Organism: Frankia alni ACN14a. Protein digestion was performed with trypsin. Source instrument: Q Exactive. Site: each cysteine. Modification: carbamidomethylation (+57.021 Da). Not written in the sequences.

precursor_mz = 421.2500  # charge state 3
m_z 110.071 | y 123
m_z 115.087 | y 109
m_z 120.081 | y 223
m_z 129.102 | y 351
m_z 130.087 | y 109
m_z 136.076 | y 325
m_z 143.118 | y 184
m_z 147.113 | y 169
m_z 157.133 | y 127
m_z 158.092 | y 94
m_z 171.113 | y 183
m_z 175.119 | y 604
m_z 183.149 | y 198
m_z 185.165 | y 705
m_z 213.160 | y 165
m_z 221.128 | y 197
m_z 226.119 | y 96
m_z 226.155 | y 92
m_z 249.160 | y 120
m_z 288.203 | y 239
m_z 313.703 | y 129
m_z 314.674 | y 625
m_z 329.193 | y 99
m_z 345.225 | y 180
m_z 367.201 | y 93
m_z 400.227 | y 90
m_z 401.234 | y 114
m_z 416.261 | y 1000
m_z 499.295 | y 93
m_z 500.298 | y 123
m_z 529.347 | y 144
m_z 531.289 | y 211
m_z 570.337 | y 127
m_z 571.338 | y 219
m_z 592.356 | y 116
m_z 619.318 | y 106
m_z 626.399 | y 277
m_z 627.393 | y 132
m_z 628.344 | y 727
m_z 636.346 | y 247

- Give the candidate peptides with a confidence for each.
    APKPQNPIAGLR (0.99)

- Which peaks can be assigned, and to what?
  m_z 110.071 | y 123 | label ?
m_z 115.087 | y 109 | label ?
m_z 120.081 | y 223 | label ?
m_z 129.102 | y 351 | label ?
m_z 130.087 | y 109 | label ?
m_z 136.076 | y 325 | label ?
m_z 143.118 | y 184 | label ?
m_z 147.113 | y 169 | label ?
m_z 157.133 | y 127 | label ?
m_z 158.092 | y 94 | label y1-NH3
m_z 171.113 | y 183 | label ?
m_z 175.119 | y 604 | label y1
m_z 183.149 | y 198 | label ?
m_z 185.165 | y 705 | label ?
m_z 213.160 | y 165 | label ?
m_z 221.128 | y 197 | label ?
m_z 226.119 | y 96 | label ?
m_z 226.155 | y 92 | label ?
m_z 249.160 | y 120 | label ?
m_z 288.203 | y 239 | label y2
m_z 313.703 | y 129 | label y6^2+
m_z 314.674 | y 625 | label ?
m_z 329.193 | y 99 | label ?
m_z 345.225 | y 180 | label y3
m_z 367.201 | y 93 | label b7^2+
m_z 400.227 | y 90 | label ?
m_z 401.234 | y 114 | label ?
m_z 416.261 | y 1000 | label y4
m_z 499.295 | y 93 | label ?
m_z 500.298 | y 123 | label ?
m_z 529.347 | y 144 | label y5
m_z 531.289 | y 211 | label ?
m_z 570.337 | y 127 | label ?
m_z 571.338 | y 219 | label ?
m_z 592.356 | y 116 | label ?
m_z 619.318 | y 106 | label b6-NH3
m_z 626.399 | y 277 | label y6
m_z 627.393 | y 132 | label ?
m_z 628.344 | y 727 | label ?
m_z 636.346 | y 247 | label b6

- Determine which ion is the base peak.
  The peak at m/z 416.261 is y4: the last 4 residues (AGLR), charge 1+.

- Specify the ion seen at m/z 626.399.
  m/z 626.399 = y6; the last 6 residues (PIAGLR), charge 1+.

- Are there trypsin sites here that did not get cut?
  Missed cleavages: none.

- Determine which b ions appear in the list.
  b6 and b7.